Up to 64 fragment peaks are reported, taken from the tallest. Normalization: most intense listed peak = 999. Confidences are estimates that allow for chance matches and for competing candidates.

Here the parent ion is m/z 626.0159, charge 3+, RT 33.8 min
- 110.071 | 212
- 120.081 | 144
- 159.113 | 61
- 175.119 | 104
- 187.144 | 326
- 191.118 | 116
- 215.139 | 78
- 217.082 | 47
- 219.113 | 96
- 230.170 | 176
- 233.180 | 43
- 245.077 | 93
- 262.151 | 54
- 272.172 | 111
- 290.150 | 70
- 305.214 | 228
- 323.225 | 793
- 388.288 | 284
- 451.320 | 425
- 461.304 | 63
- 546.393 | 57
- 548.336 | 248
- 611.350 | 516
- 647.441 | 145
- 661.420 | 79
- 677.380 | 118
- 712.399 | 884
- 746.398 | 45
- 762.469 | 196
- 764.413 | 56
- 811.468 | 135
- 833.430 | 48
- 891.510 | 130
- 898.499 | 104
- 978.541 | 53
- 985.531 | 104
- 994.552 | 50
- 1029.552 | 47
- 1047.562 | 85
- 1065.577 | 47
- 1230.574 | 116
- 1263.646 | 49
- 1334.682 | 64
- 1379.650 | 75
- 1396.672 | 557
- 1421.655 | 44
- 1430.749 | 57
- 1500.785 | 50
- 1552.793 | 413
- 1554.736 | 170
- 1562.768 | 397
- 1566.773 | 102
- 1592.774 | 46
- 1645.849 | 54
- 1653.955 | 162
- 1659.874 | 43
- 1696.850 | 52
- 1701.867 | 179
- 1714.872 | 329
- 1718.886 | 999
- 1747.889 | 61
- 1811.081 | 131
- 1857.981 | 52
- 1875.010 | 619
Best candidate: TLK(tmtpro)DESSVTC(cam)K(tmtpro) (prob. 99%)
Mods: a TMTpro tag on K3, carbamidomethylation on C10 and a TMTpro tag on K11; Precursor error: -0.5 ppm; Bond coverage: 9 of 10
Assignments: 451.320 (y1); 611.350 (y2); 712.399 (y3); 811.468 (y4); 898.499 (y5); 985.531 (y6); 215.139 (b2); 647.441 (b3); 762.469 (b4); 891.510 (b5); 978.541 (b6); 1065.577 (b7); 1047.562 (b7-18); 187.144 (a2); 661.420 (internal-LK(tmtpro)D); 677.380 (internal-K(tmtpro)DE); 764.413 (internal-K(tmtpro)DES); 305.214 (tag ion)

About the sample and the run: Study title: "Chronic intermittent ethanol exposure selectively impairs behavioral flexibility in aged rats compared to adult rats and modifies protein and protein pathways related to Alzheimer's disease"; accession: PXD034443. The sample was taken from Rattus norvegicus. Sample conditions: material: hippocampus; time: young adult (8 weeks old at start); tmt mix: ethanol gavage and water gavage rats; fraction: 21. The protein sample was treated with trypsin for digestion. MS instrument: Q Exactive HF.